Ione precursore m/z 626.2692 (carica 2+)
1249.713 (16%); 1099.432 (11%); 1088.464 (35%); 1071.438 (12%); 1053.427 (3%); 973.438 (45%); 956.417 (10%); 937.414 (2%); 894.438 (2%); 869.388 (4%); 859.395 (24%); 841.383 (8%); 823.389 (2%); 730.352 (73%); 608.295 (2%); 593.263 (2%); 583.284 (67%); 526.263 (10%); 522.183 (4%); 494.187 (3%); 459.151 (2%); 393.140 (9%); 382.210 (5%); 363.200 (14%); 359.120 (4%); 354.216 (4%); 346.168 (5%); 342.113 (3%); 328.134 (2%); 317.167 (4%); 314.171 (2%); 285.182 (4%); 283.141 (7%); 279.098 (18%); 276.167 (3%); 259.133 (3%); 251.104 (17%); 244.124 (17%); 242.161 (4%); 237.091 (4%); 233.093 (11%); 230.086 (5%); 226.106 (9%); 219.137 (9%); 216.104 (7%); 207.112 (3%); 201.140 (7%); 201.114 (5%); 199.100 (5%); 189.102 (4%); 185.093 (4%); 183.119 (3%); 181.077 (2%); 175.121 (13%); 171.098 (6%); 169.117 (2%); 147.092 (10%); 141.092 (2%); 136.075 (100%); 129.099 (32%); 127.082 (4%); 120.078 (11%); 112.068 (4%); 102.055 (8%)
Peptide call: YDNEFGYSTR
Est. probability: 0.99
Could also be: -
Modifications: none
Theoretical neutral mass: 1250.5204 Da
Explained intensity: 68%
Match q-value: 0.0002
Precursor neutral mass: 1250.524 Da
Peak identities:
102.06,imm. E
120.08,imm. F
136.08,imm. Y
175.12,y1
251.10,a2
276.17,y2
279.10,b2
283.14,y5-H2O^2+
346.17,y3-NH3
359.12,int DNE
363.20,y3
393.14,b3
494.19,a4
522.18,b4
526.26,y4
583.28,y5
730.35,y6
841.38,y7-H2O
859.40,y7
956.42,y8-NH3
973.44,y8
1071.44,y9-NH3
1088.46,y9

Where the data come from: The enzyme used for digestion was trypsin.